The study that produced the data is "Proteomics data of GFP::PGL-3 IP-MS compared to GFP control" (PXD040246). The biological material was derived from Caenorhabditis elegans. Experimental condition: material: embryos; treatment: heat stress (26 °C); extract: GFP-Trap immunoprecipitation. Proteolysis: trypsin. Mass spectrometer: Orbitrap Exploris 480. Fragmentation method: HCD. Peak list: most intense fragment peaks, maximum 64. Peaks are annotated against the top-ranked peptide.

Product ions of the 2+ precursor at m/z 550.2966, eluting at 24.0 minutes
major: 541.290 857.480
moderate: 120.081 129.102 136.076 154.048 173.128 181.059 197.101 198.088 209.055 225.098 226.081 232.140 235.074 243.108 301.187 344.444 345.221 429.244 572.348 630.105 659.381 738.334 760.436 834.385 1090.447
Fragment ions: 232.140 = y(2) +GR; 345.221 = y(3) +I; 572.348 = y(5) +NL; 659.381 = y(6) +S; 857.480 = y(8) +PT; 429.244 = y(8)++; 243.108 = b(2) +QN; 225.098 = b(2)-H2O; 226.081 = b(2)-NH3; 738.334 = b(7)-NH3; 541.290 = precursor-H2O++
Rank 1: QNPTSNLIGR (very high, 99%)
Chemical formula: C45H78N16O16
Theoretical neutral mass: 1098.5782 Da
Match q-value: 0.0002
From protein: Mitochondrial 2-oxodicarboxylate carrier (slc-25a21, O62347)
Precursor neutral mass: 1098.579 Da
Order taken from the database: Q1-N2, P3-T4, N6-L7, G9-R10